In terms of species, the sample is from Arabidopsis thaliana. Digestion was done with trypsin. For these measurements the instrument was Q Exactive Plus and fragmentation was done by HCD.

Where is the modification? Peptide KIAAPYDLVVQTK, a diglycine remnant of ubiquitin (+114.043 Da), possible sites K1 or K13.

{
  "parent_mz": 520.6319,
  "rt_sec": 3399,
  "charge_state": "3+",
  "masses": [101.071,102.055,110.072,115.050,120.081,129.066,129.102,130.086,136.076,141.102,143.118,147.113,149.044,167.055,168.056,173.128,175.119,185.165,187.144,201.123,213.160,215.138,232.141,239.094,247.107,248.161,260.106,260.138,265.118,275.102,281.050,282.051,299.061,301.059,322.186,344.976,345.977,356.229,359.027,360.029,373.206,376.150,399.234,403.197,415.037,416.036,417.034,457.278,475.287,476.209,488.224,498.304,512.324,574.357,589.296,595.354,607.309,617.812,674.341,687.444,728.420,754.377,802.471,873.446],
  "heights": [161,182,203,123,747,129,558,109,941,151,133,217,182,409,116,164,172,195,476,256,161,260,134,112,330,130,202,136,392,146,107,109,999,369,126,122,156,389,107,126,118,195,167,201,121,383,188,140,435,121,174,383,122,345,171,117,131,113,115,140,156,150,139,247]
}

Take b2 at 356.229, y4 at 475.287 and b4 at 498.304: this evidence fits K1 and not K13. The modification sits at K1, so the peptide is K[GG]IAAPYDLVVQTK.

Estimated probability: 99%
Fragment ions:
147.11,y1
248.16,y2
475.29,y4
574.36,y5
687.44,y6
802.47,y7
356.23,b2
498.30,b4
595.35,b5
873.45,b7
129.10,y1-H2O
130.09,y1-NH3
457.28,y4-H2O
376.15,int PYD
403.20,int AAPY
101.07,imm. Q
136.08,imm. Y